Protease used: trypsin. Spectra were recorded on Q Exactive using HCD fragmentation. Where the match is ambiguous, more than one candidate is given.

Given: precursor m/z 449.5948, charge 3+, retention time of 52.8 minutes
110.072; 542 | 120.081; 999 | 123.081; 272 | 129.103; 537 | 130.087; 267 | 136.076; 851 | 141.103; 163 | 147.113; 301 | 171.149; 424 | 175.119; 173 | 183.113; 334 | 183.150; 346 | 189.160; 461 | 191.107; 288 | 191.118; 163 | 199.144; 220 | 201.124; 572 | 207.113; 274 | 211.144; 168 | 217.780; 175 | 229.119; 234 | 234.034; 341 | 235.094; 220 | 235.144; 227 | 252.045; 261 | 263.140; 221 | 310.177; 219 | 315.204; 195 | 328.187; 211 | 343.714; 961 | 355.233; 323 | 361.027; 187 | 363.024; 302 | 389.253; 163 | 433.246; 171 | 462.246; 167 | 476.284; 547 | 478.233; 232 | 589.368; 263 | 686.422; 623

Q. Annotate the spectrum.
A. y1 at 147.113; y2 at 389.253; y3 at 476.284; y4 at 589.368; y5 at 686.422; y5^2 at 343.714; b2 at 229.119; b3 at 328.187; y1-H2O at 129.103; y1-NH3 at 130.087; b3-H2O at 310.177; a2 at 201.124; VVYA internal at 433.246; imm Y at 136.076

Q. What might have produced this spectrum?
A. EVVVYAPLSK[GG]K
Probability: 99%